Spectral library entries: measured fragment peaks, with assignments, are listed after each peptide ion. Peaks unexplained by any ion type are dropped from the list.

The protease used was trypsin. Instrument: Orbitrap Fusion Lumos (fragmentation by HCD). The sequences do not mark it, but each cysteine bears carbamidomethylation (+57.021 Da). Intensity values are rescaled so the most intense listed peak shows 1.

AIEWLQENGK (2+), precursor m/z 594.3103
129.103(0.28) y1-H2O, 130.087(0.13) y1-NH3, 147.114(0.21) y1, 157.135(1.00) a2, 159.092(0.18) W immonium, 185.130(0.49) b2
288.137(0.15) int EW-CO, 300.166(0.10) y3-H2O, 314.173(0.19) b3, 316.129(0.16) int EW, 318.177(0.18) y3, 429.213(0.26) y4-H2O
447.223(0.33) y4, 557.274(0.29) y5-H2O, 558.254(0.27) y5-NH3, 575.283(0.36) y5, 671.335(0.09) y6-NH3, 688.366(0.53) y6
874.446(0.50) y7, 1003.489(0.56) y8
Conf.: almost certain

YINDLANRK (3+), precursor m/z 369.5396
129.103(0.20) y1-H2O, 130.086(0.09) y1-NH3, 136.077(1.00) Y immonium, 147.114(0.19) y1, 202.083(0.05) int ND-CO, 228.136(0.04) int IN
230.078(0.08) int ND, 249.162(0.17) a2, 301.193(0.06) y5++, 303.217(0.04) y2, 343.163(0.07) int IND, 358.711(0.05) y6++
417.260(0.09) y3, 488.297(0.28) y4, 601.383(0.19) y5, 716.414(0.12) y6, 813.433(0.04) y7-NH3, 830.454(0.13) y7
Conf.: almost certain

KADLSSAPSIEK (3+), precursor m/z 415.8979
102.055(0.24) E immonium, 129.103(0.93) y1-H2O, 130.088(0.37) y1-NH3, 147.114(0.74) y1, 258.147(0.64) b5++, 276.157(0.48) y2
287.168(0.59) y5++, 297.158(0.15) b3-H2O, 315.171(0.33) b3, 389.241(0.24) y3, 400.259(0.14) a4, 428.257(0.15) b4
476.276(0.72) y4, 497.277(0.29) b5-H2O, 573.330(1.00) y5, 584.308(0.38) b6-H2O, 602.319(0.30) b6, 644.367(0.14) y6
Conf.: almost certain

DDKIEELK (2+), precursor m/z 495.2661
129.103(1.00) y1-H2O, 130.088(0.27) y1-NH3, 147.114(0.53) y1, 203.067(0.07) a2, 260.199(0.64) y2, 341.147(0.08) b3-H2O
342.133(0.36) b3-NH3, 359.156(0.07) b3, 371.232(0.23) y3-H2O, 371.726(0.10) y6-NH3++, 372.180(0.13) int IEE, 380.238(0.20) y6++
389.241(0.19) y3, 437.753(0.31) y7++, 454.234(0.15) b4-H2O, 472.246(0.10) b4, 486.261(0.13) precursor-H2O++, 486.756(0.18) precursor-NH3++
500.275(0.14) y4-H2O, 518.284(0.27) y4, 601.287(0.09) b5, 631.374(0.54) y5, 712.327(0.08) b6-H2O, 730.327(0.19) b6
759.471(0.15) y6, 843.405(0.06) b7
Conf.: almost certain